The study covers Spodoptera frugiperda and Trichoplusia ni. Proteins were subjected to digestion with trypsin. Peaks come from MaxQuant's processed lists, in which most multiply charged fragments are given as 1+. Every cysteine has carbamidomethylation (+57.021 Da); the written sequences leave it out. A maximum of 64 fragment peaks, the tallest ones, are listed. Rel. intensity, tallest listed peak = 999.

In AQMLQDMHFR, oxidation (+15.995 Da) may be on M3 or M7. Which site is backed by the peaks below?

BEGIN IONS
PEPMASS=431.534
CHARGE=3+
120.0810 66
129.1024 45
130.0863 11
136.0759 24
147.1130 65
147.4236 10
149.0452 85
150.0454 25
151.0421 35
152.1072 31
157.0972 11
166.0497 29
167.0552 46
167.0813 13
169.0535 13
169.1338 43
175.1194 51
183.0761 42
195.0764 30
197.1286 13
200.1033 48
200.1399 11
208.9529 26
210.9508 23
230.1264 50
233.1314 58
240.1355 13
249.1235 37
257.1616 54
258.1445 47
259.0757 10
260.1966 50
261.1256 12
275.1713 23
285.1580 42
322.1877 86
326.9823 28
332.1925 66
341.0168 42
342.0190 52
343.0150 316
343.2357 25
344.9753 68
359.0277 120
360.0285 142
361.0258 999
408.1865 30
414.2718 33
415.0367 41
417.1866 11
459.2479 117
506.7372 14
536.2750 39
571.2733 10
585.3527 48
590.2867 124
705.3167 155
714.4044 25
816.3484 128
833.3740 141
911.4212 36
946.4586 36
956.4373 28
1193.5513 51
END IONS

It is on M3, making the peptide AQM[Oxidation]LQDMHFR. y(4) at 590.2867, y(5) at 705.3167 and y(6) at 833.3740 will fit M3 but will not fit M7.

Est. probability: 99%
Fragment matches:
* 120.0810 = immonium F
* 175.1194 = y(1)
* 183.0761 = b(2)-NH3
* 200.1033 = b(2)
* 230.1264 = y(3)^2
* 322.1877 = y(2)
* 408.1865 = y(6)-H2O^2
* 417.1866 = y(6)^2
* 459.2479 = y(3)
* 590.2867 = y(4)
* 705.3167 = y(5)
* 833.3740 = y(6)
* 946.4586 = y(7)